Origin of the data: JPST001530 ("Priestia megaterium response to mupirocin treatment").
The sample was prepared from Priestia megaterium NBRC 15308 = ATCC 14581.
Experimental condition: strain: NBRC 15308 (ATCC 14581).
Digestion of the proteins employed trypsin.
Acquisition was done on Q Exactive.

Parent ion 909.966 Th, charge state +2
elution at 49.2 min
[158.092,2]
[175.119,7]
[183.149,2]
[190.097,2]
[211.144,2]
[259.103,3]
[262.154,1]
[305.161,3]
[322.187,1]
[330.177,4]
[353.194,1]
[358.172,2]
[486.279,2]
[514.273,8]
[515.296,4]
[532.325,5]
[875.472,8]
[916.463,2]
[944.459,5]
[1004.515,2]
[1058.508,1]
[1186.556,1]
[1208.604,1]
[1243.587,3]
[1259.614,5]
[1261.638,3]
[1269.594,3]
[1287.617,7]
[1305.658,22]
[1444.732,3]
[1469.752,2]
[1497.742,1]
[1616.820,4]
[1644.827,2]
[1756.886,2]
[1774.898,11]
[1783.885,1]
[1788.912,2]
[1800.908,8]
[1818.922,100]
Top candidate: SGGGVRPGFEGGQTPLFR
Confidence in the match: 0.99
Alternatives: none
Mods: none | Molecular formula: C80H123N25O24 | Explained intensity: 82% | Backbone bonds with an ion: 11 of 17 | Residues whose order the peaks leave open: S1-G4, G8-F9, P15-L16
Interpreted peaks:
158.09: y1-NH3
175.12: y1
259.10: b4
305.16: y2-NH3
322.19: y2
330.18: a5
358.17: b5
486.28: a6
514.27: b6
515.30: y4-NH3
532.33: y4
875.47: y8
916.46: a10
944.46: b10
1004.52: y9
1058.51: b12
1186.56: b13
1208.60: y11
1259.61: a14
1269.59: b14-H2O
1287.62: b14
1305.66: y12
1444.73: y13-NH3
1469.75: a16
1497.74: b16
1818.92: p